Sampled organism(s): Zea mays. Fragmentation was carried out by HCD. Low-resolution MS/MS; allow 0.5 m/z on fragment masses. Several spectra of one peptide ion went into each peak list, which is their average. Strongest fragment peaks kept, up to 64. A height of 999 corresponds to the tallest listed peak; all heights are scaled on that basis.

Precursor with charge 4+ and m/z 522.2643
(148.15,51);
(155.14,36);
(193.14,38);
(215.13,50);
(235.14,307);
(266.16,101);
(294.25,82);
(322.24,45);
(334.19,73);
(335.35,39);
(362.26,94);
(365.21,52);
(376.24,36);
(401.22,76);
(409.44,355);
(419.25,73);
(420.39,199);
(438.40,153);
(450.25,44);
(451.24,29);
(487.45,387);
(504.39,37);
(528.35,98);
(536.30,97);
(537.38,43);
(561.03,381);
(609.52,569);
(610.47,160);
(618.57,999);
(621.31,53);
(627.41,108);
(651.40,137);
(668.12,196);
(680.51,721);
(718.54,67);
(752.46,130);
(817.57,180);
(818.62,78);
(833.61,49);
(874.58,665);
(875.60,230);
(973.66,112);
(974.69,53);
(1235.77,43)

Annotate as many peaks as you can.
mz,ion
193.14,a2+
294.25,y2-H2O+
334.19,b3+
409.44,y7++
487.45,y9++
536.30,b5+
537.38,b5+ 13C
561.03,y10++
609.52,y5+
610.47,y5+ 13C
618.57,y11++
651.40,b6+
668.12,y12++
680.51,y6+
718.54,y13++
752.46,b7+
817.57,y7+
818.62,y7+ 13C
833.61,y15++
874.58,y8+
875.60,y8+ 13C
973.66,y9+
974.69,y9+ 13C
1235.77,y11+

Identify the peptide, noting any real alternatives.
* YGLSDDTVDFVGHALALHR (near certain)